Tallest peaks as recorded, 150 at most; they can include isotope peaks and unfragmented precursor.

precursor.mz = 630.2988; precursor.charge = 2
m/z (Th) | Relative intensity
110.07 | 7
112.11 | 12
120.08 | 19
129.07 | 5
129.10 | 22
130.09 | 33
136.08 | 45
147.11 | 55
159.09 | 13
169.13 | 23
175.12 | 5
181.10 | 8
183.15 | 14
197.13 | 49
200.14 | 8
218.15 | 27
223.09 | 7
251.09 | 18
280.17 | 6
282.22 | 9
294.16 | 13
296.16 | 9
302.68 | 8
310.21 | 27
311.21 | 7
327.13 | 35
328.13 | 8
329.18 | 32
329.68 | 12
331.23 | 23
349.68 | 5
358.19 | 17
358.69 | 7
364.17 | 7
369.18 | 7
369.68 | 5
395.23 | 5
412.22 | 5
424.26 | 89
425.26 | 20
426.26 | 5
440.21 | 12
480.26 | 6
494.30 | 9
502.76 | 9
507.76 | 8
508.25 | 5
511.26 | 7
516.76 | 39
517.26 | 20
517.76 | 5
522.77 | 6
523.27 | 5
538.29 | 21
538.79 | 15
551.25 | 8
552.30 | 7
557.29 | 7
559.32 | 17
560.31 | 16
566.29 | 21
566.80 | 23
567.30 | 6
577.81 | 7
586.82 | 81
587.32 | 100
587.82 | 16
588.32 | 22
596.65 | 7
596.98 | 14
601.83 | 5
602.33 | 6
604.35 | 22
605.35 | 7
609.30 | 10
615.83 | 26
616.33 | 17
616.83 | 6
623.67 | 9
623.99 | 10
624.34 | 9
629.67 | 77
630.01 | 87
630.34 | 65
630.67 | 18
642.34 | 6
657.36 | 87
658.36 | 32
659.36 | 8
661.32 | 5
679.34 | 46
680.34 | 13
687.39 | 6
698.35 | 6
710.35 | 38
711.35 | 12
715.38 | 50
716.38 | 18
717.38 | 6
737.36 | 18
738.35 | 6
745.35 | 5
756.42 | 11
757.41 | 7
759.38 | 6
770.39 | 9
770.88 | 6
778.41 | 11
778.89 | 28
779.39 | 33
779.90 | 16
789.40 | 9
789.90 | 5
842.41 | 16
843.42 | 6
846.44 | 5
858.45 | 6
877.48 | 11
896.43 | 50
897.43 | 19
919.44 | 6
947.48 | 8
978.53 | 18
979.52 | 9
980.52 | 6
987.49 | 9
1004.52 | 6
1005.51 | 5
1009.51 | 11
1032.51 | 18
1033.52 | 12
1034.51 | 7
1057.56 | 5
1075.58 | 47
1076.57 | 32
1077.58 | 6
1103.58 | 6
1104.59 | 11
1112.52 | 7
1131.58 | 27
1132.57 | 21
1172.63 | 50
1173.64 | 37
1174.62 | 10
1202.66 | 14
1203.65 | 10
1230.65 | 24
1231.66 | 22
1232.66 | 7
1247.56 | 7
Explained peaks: 175.12 is y1, 480.26 is y4, 609.30 is y5, 710.35 is y6, 896.43 is y7, 1009.51 is y8, 1112.52 is y9, 251.09 is b2, 364.17 is b3, 223.09 is a2, 120.08 is Imm-F, 159.09 is Imm-W, 711.35 is y6 M+1, 897.43 is y7 M+1
Top hit: FCIWTESAFR
Confidence: 90%
Modifications: none
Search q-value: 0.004
Protein: Large ribosomal subunit protein uL4 (Rpl4, Q9D8E6)
Position in protein: 249-258
Species: Mus musculus
Measured neutral mass: 1258.583 Da

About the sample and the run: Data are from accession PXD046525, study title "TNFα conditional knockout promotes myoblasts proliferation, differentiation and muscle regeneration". The sample analysed here came from Mus musculus. Sample conditions: material: primary myoblasts; genotype: floxed control (Tnf flox); time: 2 days differentiation; extract: cytoplasmic protein fraction. The proteins were cleaved with trypsin. The mass spectrometer used was Orbitrap Exploris 480, with HCD as the fragmentation method.